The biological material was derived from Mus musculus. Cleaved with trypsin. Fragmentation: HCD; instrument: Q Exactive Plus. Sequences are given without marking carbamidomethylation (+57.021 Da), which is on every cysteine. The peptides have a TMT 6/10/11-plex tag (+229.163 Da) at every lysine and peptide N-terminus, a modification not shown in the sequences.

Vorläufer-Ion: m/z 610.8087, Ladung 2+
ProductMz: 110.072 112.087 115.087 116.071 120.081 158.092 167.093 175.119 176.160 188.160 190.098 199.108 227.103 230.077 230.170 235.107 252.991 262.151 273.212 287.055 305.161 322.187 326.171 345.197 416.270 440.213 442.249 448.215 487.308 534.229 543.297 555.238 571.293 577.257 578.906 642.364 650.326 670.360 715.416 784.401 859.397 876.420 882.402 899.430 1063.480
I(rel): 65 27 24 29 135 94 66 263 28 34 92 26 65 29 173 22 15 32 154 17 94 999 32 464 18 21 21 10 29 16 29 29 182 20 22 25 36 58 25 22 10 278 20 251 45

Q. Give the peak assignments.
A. y1 at 175.119, y2 at 322.187, y5 at 650.326, y7 at 876.420, b1 at 345.197, b2 at 442.249, b3 at 571.293, b4 at 670.360, b5 at 784.401, b6 at 899.430, y1-NH3 at 158.092, y2-NH3 at 305.161, y4-NH3 at 534.229, y7-NH3 at 859.397, b6-NH3 at 882.402, a3 at 543.297, a4 at 642.364, internal PE-CO at 199.108, internal PE at 227.103, internal ND at 230.077, internal PEV at 326.171, internal PEVN at 440.213, internal PEVND at 555.238, imm R-NH3 at 112.087, imm F at 120.081, intact tag at 230.170

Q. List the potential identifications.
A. DPEVNDFR (prob. 0.99)

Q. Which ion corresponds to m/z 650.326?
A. The identity of the m/z 650.326 peak is y5: the last 5 residues (VNDFR), charge 1+.

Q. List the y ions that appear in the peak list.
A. y1, y2, y5 and y7.

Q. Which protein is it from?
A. Phosphatidylinositol 4,5-bisphosphate 3-kinase catalytic subunit delta isoform (Pik3cd, O35904), residues 133 to 140 (other genes whose proteins hold it: 1).

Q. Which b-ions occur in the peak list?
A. b1, b2, b3, b4, b5 and b6.